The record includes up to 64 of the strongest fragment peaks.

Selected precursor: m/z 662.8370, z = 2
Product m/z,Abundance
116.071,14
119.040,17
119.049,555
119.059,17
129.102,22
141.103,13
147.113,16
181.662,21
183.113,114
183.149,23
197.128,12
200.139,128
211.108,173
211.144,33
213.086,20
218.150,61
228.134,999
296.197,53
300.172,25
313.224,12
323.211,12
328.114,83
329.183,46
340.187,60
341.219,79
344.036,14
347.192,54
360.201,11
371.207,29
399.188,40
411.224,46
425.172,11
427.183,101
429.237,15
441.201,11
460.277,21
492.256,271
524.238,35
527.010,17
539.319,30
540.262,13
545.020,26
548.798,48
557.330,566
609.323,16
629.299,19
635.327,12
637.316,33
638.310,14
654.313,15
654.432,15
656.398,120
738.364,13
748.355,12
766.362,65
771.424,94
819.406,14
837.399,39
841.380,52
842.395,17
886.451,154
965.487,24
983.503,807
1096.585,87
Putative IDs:
1) LWALPDGPDGQR [0.90]
Modifications: none | Precursor mass error: +1.7 ppm | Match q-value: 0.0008 | Source protein: Possible muconolactone isomerase (Rv0316, O07243) | Neutral mass: 1323.659 Da
Assigned peaks: 360.201 (y3), 629.299 (y6), 841.380 (y8), 300.172 (b2), 371.207 (b3), 965.487 (b9), 654.313 (p-NH3^2+)
Apparently also in the isolation window: LNLPDDVPIEAK (2+, m/z 662.36): 147.113 (y1), 218.150 (y2), 228.134 (b2), 341.219 (b3), 347.192 (y3), 460.277 (y4), 557.330 (y5), 656.398 (y6), 771.424 (y7), 886.451 (y8), 983.503 (y9), 1096.585 (y10)

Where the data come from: Sample organism: Mycobacterium tuberculosis H37Rv. The enzyme used for digestion was trypsin. Instrument for these spectra: Orbitrap Eclipse.